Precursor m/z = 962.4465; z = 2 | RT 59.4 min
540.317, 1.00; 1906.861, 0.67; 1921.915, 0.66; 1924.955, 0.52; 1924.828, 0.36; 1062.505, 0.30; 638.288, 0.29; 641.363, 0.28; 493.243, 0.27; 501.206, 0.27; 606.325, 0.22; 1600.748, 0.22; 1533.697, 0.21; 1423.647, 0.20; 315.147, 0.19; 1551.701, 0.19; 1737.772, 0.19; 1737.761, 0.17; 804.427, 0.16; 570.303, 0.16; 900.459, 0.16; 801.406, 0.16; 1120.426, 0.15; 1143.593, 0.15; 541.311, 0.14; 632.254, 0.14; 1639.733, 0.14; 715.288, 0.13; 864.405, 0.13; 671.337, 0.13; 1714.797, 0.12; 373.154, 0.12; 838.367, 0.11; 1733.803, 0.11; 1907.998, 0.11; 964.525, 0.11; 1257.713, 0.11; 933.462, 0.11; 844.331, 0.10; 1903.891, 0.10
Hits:
- DAWQMTEEEYTPPAGAK 90%
Modifications: none | Elemental formula: C84H122N20O30S | Mass error: +22.2 ppm | Cleavages seen: 9 of 16 | Species: Homo sapiens | Neutral mass: 1922.878 Da | Stretches of unproven order: D1-A2, T6-E7, P12-K17
Fragment assignments:
- y6, 540.317
- y10, 1062.505
- y12-NH3++, 638.288
- y7, 641.363
- b4, 501.206
- y14-H2O, 1533.697
- y13, 1423.647
- internal WQ, 315.147
- y14, 1551.701
- y15, 1737.772
- y8, 804.427
- b9, 1120.426
- b5, 632.254
- b6-H2O, 715.288
- b3, 373.154
- y9, 933.462
- b7-H2O, 844.331

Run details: The specimen is from Homo sapiens. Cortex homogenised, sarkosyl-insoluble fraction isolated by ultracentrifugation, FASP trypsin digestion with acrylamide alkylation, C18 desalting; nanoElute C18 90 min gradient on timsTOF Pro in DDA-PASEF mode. Experimental condition: material: cerebral cortex; clinical group: chronic traumatic encephalopathy; extract: sarkosyl-insoluble fraction. The enzyme used for digestion was trypsin. The instrument was timsTOF Pro.